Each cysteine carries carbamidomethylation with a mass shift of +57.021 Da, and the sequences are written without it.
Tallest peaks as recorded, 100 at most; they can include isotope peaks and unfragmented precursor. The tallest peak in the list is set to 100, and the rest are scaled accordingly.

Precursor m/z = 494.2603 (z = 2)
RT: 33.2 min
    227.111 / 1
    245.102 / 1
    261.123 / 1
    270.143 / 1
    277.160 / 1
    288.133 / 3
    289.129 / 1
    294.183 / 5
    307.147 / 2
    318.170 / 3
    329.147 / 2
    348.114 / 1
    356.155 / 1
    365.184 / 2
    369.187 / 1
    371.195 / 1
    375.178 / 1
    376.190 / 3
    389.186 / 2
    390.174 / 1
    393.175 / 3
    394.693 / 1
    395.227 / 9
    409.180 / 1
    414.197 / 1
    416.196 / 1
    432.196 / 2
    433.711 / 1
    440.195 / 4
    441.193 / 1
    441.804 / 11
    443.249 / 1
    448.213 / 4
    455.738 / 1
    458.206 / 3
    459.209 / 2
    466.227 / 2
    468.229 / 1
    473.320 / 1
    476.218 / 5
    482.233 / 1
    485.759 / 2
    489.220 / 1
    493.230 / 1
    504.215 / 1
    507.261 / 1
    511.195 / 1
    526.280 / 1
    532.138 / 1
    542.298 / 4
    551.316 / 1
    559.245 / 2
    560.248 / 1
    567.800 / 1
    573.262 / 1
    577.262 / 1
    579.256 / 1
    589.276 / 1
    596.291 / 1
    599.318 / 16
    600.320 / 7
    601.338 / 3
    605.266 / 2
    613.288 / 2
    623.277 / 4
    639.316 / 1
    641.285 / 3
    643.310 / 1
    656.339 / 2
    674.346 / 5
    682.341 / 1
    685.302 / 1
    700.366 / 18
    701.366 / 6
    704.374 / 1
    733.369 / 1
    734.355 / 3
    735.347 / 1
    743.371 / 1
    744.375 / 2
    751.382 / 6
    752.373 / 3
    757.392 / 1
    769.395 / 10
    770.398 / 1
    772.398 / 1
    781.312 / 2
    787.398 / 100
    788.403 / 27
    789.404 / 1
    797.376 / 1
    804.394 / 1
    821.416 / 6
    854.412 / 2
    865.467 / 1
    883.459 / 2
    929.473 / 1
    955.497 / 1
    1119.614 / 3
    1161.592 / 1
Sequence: SISTGFTFK (confidence 0.99)
Elemental formula: C46H70N10O14
Error: -1.3 ppm
Share of listed intensity explained: 59%
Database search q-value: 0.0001
Observed mass: 986.506 Da
Order not fixed by the main ion series: S1-I2, F8-K9
Fragment ions:
294.183,y2
395.227,y3
542.298,y4
599.318,y5
700.366,y6
787.398,y7
769.395,y7-H2O
883.459,y8-NH3
270.143,b3-H2O
371.195,b4-H2O
393.175,internal STGF
600.320,y5 13C
701.366,y6 13C
770.398,y7-H2O 13C
788.403,y7 13C
789.404,y7 13C2

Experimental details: Sampled organism(s): Flavobacterium johnsoniae. Proteins were cut into peptides with trypsin. Instrument = timsTOF Pro.